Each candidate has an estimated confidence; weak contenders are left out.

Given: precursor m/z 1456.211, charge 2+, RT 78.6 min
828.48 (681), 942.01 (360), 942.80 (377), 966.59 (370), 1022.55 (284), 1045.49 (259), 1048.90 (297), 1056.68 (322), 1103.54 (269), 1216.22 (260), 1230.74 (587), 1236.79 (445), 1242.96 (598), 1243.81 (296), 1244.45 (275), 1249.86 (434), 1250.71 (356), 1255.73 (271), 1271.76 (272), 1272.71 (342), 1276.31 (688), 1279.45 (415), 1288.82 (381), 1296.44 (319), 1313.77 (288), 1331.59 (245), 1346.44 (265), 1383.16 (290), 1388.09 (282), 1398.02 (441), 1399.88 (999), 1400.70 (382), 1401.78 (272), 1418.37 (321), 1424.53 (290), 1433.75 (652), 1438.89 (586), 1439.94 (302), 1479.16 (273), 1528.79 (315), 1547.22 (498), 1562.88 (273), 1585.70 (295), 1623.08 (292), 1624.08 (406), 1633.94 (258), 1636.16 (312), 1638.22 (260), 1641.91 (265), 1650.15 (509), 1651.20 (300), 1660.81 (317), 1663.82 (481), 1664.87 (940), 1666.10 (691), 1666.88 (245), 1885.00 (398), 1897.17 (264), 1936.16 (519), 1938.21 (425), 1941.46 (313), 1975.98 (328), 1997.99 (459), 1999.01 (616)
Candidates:
1) FNANIDTEAGTITYGASEN(+0.98)IGIAVDTPR, low, 55%
2) FNANIDTEAGTITYGASENIGIAVDTPR with an M+1 precursor, very low, 10%
3) FNAN(+0.98)IDTEAGTITYGASENIGIAVDTPR, very low, 5%
4) FN(+0.98)ANIDTEAGTITYGASENIGIAVDTPR, very low, 5%
Peak identities for the leading candidate:
828.48 681 y8
942.01 360 n/a
942.80 377 n/a
966.59 370 n/a
1022.55 284 n/a
1045.49 259 n/a
1048.90 297 n/a
1056.68 322 y10
1103.54 269 n/a
1216.22 260 n/a
1230.74 587 n/a
1236.79 445 n/a
1242.96 598 n/a
1243.81 296 n/a
1244.45 275 n/a
1249.86 434 n/a
1250.71 356 n/a
1255.73 271 y12-NH3
1271.76 272 n/a
1272.71 342 y12
1276.31 688 n/a
1279.45 415 n/a
1288.82 381 n/a
1296.44 319 n/a
1313.77 288 n/a
1331.59 245 b13-NH3
1346.44 265 n/a
1383.16 290 y27++
1388.09 282 n/a
1398.02 441 n/a
1399.88 999 n/a
1400.70 382 y14
1401.78 272 y14 iso1
1418.37 321 n/a
1424.53 290 n/a
1433.75 652 n/a
1438.89 586 n/a
1439.94 302 n/a
1479.16 273 n/a
1528.79 315 n/a
1547.22 498 n/a
1562.88 273 n/a
1585.70 295 n/a
1623.08 292 n/a
1624.08 406 n/a
1633.94 258 n/a
1636.16 312 n/a
1638.22 260 n/a
1641.91 265 n/a
1650.15 509 n/a
1651.20 300 n/a
1660.81 317 n/a
1663.82 481 n/a
1664.87 940 y16
1666.10 691 n/a
1666.88 245 n/a
1885.00 398 n/a
1897.17 264 n/a
1936.16 519 y19
1938.21 425 n/a
1941.46 313 n/a
1975.98 328 n/a
1997.99 459 n/a
1999.01 616 n/a

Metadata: The material is from Cutibacterium granulosum DSM 20700. Peptides were generated by digestion with trypsin. These are CID spectra acquired on Orbitrap Fusion Lumos. Low-resolution MS/MS; allow 0.5 m/z on fragment masses.